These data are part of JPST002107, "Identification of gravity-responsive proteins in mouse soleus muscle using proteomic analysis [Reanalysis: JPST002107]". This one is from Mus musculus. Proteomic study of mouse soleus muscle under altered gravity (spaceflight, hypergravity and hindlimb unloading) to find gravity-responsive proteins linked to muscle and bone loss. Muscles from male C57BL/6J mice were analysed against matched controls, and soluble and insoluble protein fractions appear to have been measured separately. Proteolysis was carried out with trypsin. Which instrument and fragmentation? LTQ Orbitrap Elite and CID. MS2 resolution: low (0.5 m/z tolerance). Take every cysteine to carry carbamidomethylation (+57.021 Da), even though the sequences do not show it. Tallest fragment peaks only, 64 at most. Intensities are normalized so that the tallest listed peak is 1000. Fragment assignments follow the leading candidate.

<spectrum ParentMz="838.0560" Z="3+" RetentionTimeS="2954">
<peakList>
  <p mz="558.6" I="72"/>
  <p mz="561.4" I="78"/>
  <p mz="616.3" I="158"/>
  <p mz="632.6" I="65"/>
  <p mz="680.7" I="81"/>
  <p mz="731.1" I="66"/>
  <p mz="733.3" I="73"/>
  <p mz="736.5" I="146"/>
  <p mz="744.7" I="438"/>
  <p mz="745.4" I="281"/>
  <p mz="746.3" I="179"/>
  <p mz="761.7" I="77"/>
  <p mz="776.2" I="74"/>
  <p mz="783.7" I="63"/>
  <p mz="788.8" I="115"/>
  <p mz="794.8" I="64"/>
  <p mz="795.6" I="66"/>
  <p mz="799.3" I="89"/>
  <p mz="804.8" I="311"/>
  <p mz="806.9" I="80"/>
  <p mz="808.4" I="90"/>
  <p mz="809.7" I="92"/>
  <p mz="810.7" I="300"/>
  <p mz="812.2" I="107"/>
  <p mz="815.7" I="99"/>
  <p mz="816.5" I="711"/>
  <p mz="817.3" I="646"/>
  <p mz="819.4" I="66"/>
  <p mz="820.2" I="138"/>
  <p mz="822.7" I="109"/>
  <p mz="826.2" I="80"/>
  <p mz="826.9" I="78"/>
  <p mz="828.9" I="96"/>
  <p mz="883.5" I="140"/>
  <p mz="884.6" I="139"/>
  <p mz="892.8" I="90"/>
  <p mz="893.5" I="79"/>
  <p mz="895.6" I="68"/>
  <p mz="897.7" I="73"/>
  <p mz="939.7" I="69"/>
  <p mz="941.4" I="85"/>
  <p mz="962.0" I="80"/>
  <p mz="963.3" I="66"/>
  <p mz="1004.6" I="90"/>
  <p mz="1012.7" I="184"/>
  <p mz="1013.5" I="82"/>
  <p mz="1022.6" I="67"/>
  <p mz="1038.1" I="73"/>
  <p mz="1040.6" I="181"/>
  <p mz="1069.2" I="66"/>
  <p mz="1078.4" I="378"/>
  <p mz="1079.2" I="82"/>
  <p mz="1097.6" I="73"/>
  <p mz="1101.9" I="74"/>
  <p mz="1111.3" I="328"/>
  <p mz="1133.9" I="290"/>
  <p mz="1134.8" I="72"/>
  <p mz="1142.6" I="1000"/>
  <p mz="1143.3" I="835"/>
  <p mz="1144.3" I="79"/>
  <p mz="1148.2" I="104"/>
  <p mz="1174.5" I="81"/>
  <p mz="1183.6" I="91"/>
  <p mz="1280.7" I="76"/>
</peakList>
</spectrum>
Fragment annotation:
* 561.4 = y5
* 893.5 = y8 +M[Oxidation]NA
* 1022.6 = y9 +E
* 1280.7 = y11 +EE
* 819.4 = y14++ +LED
* 897.7 = y15++ +R
* 962.0 = y16++ +E
* 1012.7 = y17++ +T
* 1078.4 = y18++ +M
* 1142.6 = y19++ +E
* 804.8 = y20+++ +K
* 616.3 = b10++
* 745.4 = b12++ +EE
* 809.7 = b13++ +E
* 883.5 = b14++ +M[Oxidation]
* 1040.6 = b17++ +NAE
* 736.5 = b12-H2O++
ID: VKEMTERLEDEEEM[Oxidation]NAELTAK with an M+1 precursor
Match probability: 90%
Modifications: oxidation on M14; Monoisotopic mass: 2510.1516 Da; Explained intensity: 33%; Bond coverage: 13 of 20; Neutral mass: 2511.146 Da (M+1 peak); Stretches of unproven order: L8-D10, N15-A16, L18-K21